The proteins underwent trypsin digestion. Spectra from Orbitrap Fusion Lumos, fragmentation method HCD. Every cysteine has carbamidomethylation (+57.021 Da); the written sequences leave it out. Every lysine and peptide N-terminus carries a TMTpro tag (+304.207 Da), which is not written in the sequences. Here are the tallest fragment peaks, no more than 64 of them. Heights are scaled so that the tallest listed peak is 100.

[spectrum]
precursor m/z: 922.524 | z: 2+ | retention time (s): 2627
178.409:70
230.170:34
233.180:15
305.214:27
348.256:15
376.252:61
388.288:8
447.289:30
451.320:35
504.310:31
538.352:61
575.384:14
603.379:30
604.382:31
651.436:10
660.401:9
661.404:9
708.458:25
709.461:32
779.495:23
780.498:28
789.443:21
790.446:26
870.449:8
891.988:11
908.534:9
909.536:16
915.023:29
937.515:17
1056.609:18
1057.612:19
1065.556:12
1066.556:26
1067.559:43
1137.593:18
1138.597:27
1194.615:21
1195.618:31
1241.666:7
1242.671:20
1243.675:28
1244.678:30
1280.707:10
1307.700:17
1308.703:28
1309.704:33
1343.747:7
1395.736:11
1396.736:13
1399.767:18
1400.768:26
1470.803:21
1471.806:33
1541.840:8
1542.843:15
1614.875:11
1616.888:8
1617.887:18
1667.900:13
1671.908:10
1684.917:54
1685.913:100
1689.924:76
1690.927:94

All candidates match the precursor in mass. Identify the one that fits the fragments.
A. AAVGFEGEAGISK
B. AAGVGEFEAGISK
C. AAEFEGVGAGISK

B = AAGVGEFEAGISK. Per candidate, the matched b and y ions number 11 for A, 14 for B and 8 for C.

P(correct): 0.99
What each peak is:
305.214  cleaved tag
348.256  a1
376.252  b1
447.289  b2
451.320  y1
504.310  b3
538.352  y2
575.384  a4
603.379  b4
651.436  y3
660.401  b5
708.458  y4
779.495  y5
789.443  b6
908.534  y6
1065.556  b8
1241.666  y9